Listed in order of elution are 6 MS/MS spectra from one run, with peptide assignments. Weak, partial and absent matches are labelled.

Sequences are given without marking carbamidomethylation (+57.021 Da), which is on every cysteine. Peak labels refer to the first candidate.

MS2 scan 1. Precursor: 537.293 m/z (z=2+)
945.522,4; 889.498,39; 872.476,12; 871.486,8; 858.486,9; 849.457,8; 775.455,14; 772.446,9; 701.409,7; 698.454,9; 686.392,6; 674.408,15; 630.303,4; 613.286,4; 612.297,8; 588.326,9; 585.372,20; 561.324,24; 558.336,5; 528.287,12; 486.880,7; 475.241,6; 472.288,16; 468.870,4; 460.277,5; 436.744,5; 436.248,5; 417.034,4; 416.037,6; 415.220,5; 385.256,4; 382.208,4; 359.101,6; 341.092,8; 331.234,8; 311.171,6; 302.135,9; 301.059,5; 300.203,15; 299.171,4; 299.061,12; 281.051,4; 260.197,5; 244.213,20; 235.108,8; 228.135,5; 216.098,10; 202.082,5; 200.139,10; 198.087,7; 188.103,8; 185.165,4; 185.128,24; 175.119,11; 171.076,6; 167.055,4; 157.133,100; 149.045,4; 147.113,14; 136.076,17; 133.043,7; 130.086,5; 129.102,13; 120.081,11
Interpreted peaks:
  175.119 y1
  385.256 y3
  472.288 y4
  585.372 y5
  698.454 y6
  858.486 y7
  945.522 y8
  216.098 b2
  228.135 y4-NH3++
  198.087 b2-H2O
  359.101 b3-NH3
  188.103 a2
  528.287 prec-H2O++
  133.043 imm C(cam)
Top hit: QSCIISPLR (confidence 0.99)
Intensity explained: 19% | Taxon: Entamoeba histolytica
Further peaks fit a co-eluting peptide: AINTITEAIK [z=2] - y1 147.113, b2 185.128, y2 260.197, b3 299.171, y3 331.234, y4 460.277, y5 561.324, y6 674.408, y7 775.455, y8 889.498

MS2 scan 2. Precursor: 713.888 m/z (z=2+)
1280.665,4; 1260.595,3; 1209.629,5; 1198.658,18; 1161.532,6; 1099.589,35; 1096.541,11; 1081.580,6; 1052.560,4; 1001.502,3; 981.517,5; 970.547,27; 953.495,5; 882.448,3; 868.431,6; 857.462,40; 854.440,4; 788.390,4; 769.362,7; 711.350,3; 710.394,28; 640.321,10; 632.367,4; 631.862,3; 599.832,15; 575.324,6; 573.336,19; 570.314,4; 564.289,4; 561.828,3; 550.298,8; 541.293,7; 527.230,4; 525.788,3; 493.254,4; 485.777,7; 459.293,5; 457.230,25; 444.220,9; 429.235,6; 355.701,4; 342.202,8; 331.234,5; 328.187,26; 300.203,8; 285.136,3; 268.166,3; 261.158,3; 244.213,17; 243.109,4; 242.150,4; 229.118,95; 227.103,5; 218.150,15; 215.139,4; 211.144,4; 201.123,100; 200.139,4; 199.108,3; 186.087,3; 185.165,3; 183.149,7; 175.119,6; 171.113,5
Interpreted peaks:
  218.150 y2
  331.234 y3
  459.293 y4
  573.336 y5
  710.394 y6
  355.701 y6++
  857.462 y7
  429.235 y7++
  970.547 y8
  485.777 y8++
  1099.589 y9
  550.298 y9++
  1198.658 y10
  599.832 y10++
  229.118 b2
  328.187 b3
  457.230 b4
  570.314 b5
  854.440 b7
  1096.541 b9
  1209.629 b10
  1280.665 b11
  200.139 y2-H2O
  1081.580 y9-H2O
  541.293 y9-H2O++
  201.123 a2
  242.150 int(QL)
  243.109 int(NQ)
  261.158 int(IF)
  285.136 int(FH)
  342.202 int(IVE)
  493.254 int(HNQL)
Top hit: DIVEIFHNQLAK (confidence 0.99)
Intensity explained: 77%

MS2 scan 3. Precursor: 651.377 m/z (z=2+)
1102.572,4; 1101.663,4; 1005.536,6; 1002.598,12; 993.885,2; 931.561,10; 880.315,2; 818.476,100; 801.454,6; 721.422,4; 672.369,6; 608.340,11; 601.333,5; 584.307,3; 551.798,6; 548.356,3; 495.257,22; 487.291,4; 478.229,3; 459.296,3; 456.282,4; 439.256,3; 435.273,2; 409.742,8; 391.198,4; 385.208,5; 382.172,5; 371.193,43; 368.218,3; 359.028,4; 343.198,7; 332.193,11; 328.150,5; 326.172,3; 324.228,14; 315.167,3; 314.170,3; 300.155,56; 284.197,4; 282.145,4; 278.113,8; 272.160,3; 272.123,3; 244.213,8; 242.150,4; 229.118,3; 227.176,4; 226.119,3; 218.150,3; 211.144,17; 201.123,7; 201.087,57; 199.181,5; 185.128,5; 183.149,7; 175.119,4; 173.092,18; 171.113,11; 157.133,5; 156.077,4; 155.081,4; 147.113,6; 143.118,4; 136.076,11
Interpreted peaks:
  147.113 y1
  218.150 y2
  332.193 y3
  495.257 y4
  608.340 y5
  721.422 y6
  818.476 y7
  409.742 y7++
  931.561 y8
  1002.598 y9
  1101.663 y10
  201.087 b2
  300.155 b3
  371.193 b4
  201.123 y2-NH3
  315.167 y3-NH3
  478.229 y4-NH3
  801.454 y7-NH3
  282.145 b3-H2O
  173.092 a2
  272.160 a3
  343.198 a4
  143.118 int(VA-CO)
  157.133 int(AI-CO)
  171.113 int(VA)
  183.149 int(IP-CO)
  185.128 int(AI)
  199.181 int(LI-CO)
  211.144 int(IP)
  227.176 int(LI)
  229.118 int(EV)
  278.113 int(YN)
  284.197 int(VAI)
  324.228 int(IPL)
  391.198 int(IYN)
  487.291 int(PLIY)
  601.333 int(PLIYN)
  672.369 int(PLIYNA)
  136.076 imm Y
Top hit: AEVAIPLIYNAK (confidence 0.99)
Intensity explained: 84% | Taxon: Entamoeba histolytica

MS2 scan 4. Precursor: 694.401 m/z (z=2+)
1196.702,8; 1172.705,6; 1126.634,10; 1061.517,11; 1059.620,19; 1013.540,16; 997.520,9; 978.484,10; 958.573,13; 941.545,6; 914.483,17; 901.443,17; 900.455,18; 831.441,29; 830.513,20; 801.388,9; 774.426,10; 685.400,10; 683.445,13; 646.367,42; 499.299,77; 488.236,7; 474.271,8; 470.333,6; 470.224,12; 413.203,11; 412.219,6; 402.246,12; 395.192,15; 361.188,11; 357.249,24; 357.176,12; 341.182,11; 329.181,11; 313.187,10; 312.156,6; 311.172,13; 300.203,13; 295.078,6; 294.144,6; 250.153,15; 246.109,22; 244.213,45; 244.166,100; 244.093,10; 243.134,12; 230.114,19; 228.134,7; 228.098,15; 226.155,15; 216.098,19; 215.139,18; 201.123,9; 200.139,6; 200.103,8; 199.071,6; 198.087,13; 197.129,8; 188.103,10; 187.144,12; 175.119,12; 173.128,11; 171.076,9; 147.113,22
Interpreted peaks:
  147.113 y1
  244.166 y2
  357.249 y3
  470.333 y4
  683.445 y6
  830.513 y7
  958.573 y8
  1059.620 y9
  1172.705 y10
  216.098 b2
  329.181 b3
  226.155 y2-H2O
  941.545 y8-NH3
  198.087 b2-H2O
  199.071 b2-NH3
  311.172 b3-H2O
  312.156 b3-NH3
  412.219 b4-H2O
  413.203 b4-NH3
  801.388 b7-H2O
  900.455 b8-H2O
  901.443 b8-NH3
  1013.540 b9-H2O
  1126.634 b10-H2O
  188.103 a2
  685.400 prec-H2O++
  173.128 int(SL-CO)
  187.144 int(LT-CO)
  197.129 int(LT-H2O)
  201.123 int(SL)
  215.139 int(LT)
  230.114 int(TQ)
  361.188 int(FNV)
  474.271 int(FNVI)
Top hit: QSLTQFNVILPK (confidence 0.99)
Intensity explained: 52% | Taxon: Entamoeba histolytica
Further peaks fit a co-eluting peptide: SGTLEINELM[Oxidation]M[Oxidation]GQFPGGIR [z=3] - y1 175.119, b3 246.109, y4 402.246, b5 488.236, y5 499.299, y6 646.367, y7 774.426, y8 831.441, y9 978.484

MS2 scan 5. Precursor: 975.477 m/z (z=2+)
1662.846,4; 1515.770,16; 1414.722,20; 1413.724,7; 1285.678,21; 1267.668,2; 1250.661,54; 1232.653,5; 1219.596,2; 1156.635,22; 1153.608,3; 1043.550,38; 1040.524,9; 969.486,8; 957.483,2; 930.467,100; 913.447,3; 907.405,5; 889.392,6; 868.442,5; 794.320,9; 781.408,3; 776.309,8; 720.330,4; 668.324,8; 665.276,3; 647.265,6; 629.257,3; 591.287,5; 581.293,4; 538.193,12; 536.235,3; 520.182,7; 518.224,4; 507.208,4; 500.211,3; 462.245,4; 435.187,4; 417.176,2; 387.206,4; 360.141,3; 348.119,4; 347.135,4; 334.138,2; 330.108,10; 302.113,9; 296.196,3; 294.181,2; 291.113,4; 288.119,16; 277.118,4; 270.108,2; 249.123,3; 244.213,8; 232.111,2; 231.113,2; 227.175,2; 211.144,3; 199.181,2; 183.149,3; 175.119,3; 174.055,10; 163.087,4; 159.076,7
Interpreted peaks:
  175.119 y1
  462.245 y3
  591.287 y4
  720.330 y5
  930.467 y7
  1043.550 y8
  1156.635 y9
  1285.678 y10
  1414.722 y11
  1515.770 y12
  1662.846 y13
  159.076 b2
  288.119 b3
  435.187 b4
  536.235 b5
  665.276 b6
  794.320 b7
  907.405 b8
  913.447 y7-NH3
  1267.668 y10-H2O
  270.108 b3-H2O
  417.176 b4-H2O
  518.224 b5-H2O
  647.265 b6-H2O
  776.309 b7-H2O
  889.392 b8-H2O
  183.149 int(IP-CO)
  199.181 int(II-CO)
  211.144 int(IP)
  227.175 int(II)
  231.113 int(FT-H2O)
  249.123 int(FT)
  277.118 int(EF)
  334.138 int(GEF)
  360.141 int(TEE)
  507.208 int(EFTE)
Top hit: TGEFTEEIIPIEETWR (confidence 0.50); TGEFTEEILPIEETWR (confidence 0.50)
Mass alone cannot separate the I and L versions.

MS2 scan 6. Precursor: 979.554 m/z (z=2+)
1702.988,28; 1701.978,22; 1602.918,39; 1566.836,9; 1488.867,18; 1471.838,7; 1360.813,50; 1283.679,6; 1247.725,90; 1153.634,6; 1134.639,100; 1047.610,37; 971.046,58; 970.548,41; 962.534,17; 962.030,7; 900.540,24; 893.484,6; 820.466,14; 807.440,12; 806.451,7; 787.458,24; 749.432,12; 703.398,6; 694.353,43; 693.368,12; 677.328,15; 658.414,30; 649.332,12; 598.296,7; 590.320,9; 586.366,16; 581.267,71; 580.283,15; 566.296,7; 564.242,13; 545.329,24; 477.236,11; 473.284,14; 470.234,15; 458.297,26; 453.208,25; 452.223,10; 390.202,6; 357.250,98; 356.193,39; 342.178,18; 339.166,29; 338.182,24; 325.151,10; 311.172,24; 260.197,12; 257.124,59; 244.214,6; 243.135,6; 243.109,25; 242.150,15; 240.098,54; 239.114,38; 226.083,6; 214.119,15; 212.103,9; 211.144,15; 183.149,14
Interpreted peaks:
  260.197 y2
  357.250 y3
  458.297 y4
  545.329 y5
  658.414 y6
  787.458 y7
  900.540 y8
  1047.610 y9
  1134.639 y10
  1247.725 y11
  1360.813 y12
  1488.867 y13
  1602.918 y14
  1701.978 y15
  257.124 b2
  356.193 b3
  470.234 b4
  598.296 b5
  1471.838 y13-NH3
  239.114 b2-H2O
  240.098 b2-NH3
  338.182 b3-H2O
  339.166 b3-NH3
  452.223 b4-H2O
  453.208 b4-NH3
  580.283 b5-H2O
  581.267 b5-NH3
  693.368 b6-H2O
  694.353 b6-NH3
  806.451 b7-H2O
  807.440 b7-NH3
  893.484 b8-H2O
  1153.634 b10-H2O
  970.548 prec-H2O++
  971.046 prec-NH3++
  183.149 int(PL-CO)
  211.144 int(PL)
  214.119 int(VN)
  242.150 int(QL)
  243.109 int(NQ)
  243.135 int(LE)
  342.178 int(QVN)
  390.202 int(FLE)
  477.236 int(SFLE)
  1702.988 y15 isotope
Top hit: QQVNQLLSFLELSTPLK (confidence 0.99)
Intensity explained: 86% | Taxon: Entamoeba histolytica

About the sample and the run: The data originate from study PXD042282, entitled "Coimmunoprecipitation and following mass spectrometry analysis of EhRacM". The analysed material came from Entamoeba histolytica HM-1:IMSS. Proteolysis was carried out with trypsin. Mass spectrometer used: Orbitrap Fusion Lumos.